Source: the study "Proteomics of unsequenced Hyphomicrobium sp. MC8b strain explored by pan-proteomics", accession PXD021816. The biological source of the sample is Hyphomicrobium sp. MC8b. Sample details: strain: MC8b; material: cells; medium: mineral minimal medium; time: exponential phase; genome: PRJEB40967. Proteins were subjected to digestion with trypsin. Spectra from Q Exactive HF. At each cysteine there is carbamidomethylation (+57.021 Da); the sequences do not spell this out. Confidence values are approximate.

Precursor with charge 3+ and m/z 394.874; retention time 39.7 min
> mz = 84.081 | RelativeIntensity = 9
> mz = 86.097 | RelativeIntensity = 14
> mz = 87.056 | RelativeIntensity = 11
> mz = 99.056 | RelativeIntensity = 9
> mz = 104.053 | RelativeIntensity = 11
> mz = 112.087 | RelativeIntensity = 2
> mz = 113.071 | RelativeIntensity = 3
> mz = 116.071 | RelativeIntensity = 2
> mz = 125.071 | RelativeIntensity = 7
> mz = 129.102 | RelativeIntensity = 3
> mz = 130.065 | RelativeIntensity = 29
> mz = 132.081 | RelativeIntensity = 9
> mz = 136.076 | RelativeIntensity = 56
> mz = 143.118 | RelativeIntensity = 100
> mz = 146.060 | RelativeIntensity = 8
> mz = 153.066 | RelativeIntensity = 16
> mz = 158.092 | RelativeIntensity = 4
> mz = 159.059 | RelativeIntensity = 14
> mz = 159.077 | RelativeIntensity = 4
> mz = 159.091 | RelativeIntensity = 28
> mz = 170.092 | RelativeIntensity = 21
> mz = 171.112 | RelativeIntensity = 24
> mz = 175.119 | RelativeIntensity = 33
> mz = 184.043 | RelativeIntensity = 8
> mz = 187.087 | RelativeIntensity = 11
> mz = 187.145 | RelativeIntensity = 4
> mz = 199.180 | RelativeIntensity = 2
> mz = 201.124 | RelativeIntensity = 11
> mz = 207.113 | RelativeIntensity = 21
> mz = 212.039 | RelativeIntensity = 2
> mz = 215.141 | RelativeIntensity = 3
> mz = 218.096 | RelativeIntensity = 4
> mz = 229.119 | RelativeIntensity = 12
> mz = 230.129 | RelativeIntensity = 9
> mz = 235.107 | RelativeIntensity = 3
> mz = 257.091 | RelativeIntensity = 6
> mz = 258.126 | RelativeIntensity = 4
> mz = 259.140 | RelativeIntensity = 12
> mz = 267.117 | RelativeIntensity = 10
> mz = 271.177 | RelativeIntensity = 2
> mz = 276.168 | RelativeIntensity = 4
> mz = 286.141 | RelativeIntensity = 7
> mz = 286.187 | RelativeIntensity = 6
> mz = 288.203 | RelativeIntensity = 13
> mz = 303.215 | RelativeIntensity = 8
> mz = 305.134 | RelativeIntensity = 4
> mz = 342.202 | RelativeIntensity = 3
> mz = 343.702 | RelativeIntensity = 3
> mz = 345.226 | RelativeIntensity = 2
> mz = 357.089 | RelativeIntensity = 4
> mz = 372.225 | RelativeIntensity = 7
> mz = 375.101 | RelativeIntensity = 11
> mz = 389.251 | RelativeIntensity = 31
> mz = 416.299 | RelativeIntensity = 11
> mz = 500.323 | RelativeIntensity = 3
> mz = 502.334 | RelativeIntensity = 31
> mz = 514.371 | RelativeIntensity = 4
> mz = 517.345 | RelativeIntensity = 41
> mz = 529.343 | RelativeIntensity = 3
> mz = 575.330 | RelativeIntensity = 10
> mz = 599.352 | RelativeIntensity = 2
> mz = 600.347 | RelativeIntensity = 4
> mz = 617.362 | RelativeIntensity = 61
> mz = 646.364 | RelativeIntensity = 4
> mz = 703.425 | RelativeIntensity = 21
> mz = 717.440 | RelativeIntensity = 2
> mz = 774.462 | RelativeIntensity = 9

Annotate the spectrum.
303.215 (y2+ +RK), 416.299 (y3+ +I), 517.345 (y4+ +T), 703.425 (y5+ +W), 774.462 (y6+ +A), 129.102 (y1-H2O+), 286.187 (y2-NH3+), 500.323 (y4-NH3+), 343.702 (y5-NH3++), 87.056 (a1+), 218.096 (a2+), 84.081 (immonium K-NH3), 86.097 (immonium L/I), 104.053 (immonium M), 112.087 (immonium R-NH3), 136.076 (immonium Y), 159.091 (immonium W)

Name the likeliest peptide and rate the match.
NMYAWTIRK (prob. 98%)

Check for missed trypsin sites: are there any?
The enzyme failed to cut after R8, giving a count of 1.